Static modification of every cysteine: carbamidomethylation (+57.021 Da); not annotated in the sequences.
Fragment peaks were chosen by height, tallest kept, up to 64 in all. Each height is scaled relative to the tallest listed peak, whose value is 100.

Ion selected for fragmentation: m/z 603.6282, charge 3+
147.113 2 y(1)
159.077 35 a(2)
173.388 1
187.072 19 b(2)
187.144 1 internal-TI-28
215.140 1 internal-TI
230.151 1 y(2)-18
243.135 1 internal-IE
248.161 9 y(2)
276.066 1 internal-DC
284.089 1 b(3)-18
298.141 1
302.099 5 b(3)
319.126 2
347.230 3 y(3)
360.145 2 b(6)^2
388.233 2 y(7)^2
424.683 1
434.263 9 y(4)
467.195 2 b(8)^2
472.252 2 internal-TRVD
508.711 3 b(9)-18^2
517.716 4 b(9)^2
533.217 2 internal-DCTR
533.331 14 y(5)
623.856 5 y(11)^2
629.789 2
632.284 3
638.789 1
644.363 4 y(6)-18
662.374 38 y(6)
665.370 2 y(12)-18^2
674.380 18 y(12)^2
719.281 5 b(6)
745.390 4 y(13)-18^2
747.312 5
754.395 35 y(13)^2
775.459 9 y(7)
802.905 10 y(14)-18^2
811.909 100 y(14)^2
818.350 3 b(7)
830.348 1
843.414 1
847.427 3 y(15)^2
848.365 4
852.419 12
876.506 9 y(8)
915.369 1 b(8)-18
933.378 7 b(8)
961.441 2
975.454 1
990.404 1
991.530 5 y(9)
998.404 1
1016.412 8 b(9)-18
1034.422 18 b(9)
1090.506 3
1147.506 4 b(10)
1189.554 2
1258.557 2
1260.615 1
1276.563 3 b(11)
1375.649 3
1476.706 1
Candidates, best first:
* DADCTRVDTIEVSVTK, probability 0.99
Modified residues: only the fixed ones
Precursor error: +0.3 ppm
Share of listed intensity explained: 89%
Backbone bonds with an ion: 15 of 15
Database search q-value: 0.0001
Protein: Putative dihydroneopterin aldolase (folB, A0A0D8FUL9)
Observed mass: 1807.863 Da

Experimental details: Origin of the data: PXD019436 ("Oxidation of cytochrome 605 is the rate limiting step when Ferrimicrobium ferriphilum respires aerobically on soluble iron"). Species of origin: Ferrimicrobium acidiphilum DSM 19497. The sample: run type: fraction series; strain: DSM 19497; material: cells; fraction: basic reverse phase fraction 05. The protease used was trypsin. MS instrument: Orbitrap Fusion | fragmentation: HCD.